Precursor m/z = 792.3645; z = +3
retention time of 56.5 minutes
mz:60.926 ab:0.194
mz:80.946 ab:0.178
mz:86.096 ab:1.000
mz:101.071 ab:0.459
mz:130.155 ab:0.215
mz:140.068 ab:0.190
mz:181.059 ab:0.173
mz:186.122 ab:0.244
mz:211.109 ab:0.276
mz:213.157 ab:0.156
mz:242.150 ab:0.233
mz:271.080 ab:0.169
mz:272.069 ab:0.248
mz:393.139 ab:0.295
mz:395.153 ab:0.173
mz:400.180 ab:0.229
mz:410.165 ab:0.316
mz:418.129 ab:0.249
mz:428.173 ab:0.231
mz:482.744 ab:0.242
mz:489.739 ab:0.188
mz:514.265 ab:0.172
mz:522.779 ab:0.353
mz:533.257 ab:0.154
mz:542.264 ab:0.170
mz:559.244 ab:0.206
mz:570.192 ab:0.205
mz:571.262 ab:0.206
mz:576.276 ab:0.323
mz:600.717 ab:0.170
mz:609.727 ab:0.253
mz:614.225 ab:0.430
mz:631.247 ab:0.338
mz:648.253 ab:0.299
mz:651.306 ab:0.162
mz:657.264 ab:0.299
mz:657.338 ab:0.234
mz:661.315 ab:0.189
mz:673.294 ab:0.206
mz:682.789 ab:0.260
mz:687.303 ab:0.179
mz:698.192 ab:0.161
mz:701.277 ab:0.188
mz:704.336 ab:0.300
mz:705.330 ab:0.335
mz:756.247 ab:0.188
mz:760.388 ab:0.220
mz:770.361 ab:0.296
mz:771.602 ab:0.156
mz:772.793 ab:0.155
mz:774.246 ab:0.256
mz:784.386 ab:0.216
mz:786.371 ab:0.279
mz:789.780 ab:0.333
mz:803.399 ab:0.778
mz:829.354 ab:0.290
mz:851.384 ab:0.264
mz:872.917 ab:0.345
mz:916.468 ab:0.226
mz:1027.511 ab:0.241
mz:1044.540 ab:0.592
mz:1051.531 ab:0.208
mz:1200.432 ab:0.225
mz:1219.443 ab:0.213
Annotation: 576.276 y4 | 704.336 y5 +Q | 803.399 y6 +V | 916.468 y7 +I | 1044.540 y8 +Q | 522.779 y8(2+) | 872.917 y14(2+) | 631.247 b5 | 559.244 y4-17 | 687.303 y5-17 | 1027.511 y8-17 | 514.265 y8-17(2+) | 784.386 y13-17(2+) | 272.069 b2-17 | 614.225 b5-17 | 774.246 b6-17 | 1200.432 b10-18 | 101.071 a1 | 786.371 precursor-18(3+) | 242.150 internal-IQ | 428.173 internal-PNDT | 86.096 immonium L/I
Peptide: QC(cam)ENVC(cam)PNDTIQIVQDDK(carb)R, tentative, 40%; or something unlisted, tentative, 60%
Measured neutral mass: 2374.072 Da

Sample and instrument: Organism(s): Haloferax mediterranei ATCC 33500. Experimental condition: strain: R-4 (ATCC 33500); material: membrane fraction (detergent micelles); genotype: wild type; treatment: anaerobic with 50 mM nitrate (denitrifying); time: 6 days anaerobic incubation; medium: 20% salt water with 0.5% yeast extract; extract: Triton X-100 solubilised membrane proteins; method: reversed-phase peptide LC, positive ESI QTOF, Auto MS/MS. Proteins were cut into peptides with trypsin. Ion dissociation was performed by CID.